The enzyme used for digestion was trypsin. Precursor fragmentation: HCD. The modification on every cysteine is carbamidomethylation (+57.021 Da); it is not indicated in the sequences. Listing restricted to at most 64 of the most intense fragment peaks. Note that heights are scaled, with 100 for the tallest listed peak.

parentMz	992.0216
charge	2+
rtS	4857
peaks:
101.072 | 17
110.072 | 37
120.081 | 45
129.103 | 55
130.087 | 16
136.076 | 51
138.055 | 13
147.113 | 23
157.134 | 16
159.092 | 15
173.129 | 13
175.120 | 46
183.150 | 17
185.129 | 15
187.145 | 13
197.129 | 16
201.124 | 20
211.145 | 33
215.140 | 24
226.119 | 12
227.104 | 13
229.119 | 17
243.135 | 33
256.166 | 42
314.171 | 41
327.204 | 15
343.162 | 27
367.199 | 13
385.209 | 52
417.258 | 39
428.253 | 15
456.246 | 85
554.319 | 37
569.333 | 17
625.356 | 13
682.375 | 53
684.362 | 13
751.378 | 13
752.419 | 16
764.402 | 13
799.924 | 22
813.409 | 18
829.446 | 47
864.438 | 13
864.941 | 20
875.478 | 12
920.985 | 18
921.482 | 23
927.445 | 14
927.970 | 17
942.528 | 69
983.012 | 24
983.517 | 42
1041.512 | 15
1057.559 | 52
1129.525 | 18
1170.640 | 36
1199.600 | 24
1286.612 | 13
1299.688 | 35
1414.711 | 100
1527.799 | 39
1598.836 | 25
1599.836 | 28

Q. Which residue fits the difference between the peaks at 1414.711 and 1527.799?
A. The peaks are 113.088 apart, matching leucine or isoleucine (L/I) with residue mass 113.084.

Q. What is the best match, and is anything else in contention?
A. AALEAIDELDLFGAHGGRK [0.99]

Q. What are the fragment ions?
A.
| m/z | ion |
|---|---|
| 147.113 | y1 |
| 417.258 | y4 |
| 554.319 | y5 |
| 625.356 | y6 |
| 682.375 | y7 |
| 829.446 | y8 |
| 942.528 | y9 |
| 1057.559 | y10 |
| 1170.640 | y11 |
| 1299.688 | y12 |
| 1414.711 | y13 |
| 1527.799 | y14 |
| 764.402 | y14++ |
| 1598.836 | y15 |
| 799.924 | y15++ |
| 864.438 | y16++ |
| 920.985 | y17++ |
| 256.166 | b3 |
| 385.209 | b4 |
| 456.246 | b5 |
| 569.333 | b6 |
| 684.362 | b7 |
| 813.409 | b8 |
| 1041.512 | b10 |
| 129.103 | y1-H2O |
| 130.087 | y1-NH3 |
| 367.199 | b4-H2O |
| 428.253 | a5 |
| 983.012 | parent-H2O++ |
| 983.517 | parent-NH3++ |
| 157.134 | int AL-CO |
| 185.129 | int AL |
| 201.124 | int ID-CO |
| 215.140 | int LE-CO |
| 229.119 | int ID |
| 243.135 | int LE |
| 314.171 | int ALE |
| 110.072 | H immonium |
| 120.081 | F immonium |
| 864.941 | y16++ 13C |
| 921.482 | y17++ 13C |
| 1599.836 | y15 13C |

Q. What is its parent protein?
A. Phosphorylase b kinase regulatory subunit alpha, liver isoform (PHKA2, P46019), residues 207 to 225.

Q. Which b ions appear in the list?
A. b3, b4, b5, b6, b7, b8 and b10.

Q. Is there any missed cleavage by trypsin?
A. 1 skipped, after R18.